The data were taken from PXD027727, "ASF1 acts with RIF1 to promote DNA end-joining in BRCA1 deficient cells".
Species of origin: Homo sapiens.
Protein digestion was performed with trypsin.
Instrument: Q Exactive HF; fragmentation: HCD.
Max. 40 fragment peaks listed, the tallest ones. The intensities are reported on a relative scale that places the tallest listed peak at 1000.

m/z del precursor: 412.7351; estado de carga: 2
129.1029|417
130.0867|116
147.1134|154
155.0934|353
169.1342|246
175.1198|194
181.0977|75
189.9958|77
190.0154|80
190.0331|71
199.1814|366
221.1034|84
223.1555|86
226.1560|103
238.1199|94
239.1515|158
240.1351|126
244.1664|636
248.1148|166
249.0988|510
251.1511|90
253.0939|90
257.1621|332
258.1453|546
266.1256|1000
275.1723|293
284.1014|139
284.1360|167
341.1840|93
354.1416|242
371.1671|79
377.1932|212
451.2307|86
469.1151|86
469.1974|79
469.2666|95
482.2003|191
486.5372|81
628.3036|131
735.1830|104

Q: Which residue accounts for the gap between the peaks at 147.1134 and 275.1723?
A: Gap of 128.0589 observed, consistent with residue mass 128.0586 for glutamine (Q).

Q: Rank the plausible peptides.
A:
- HLEAVQK (95%)

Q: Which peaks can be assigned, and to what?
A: 129.1029 is y1-H2O | 130.0867 is y1-NH3 | 147.1134 is y1 | 223.1555 is a2 | 251.1511 is b2 | 257.1621 is y2-H2O | 258.1453 is y2-NH3 | 275.1723 is y2 | 451.2307 is b4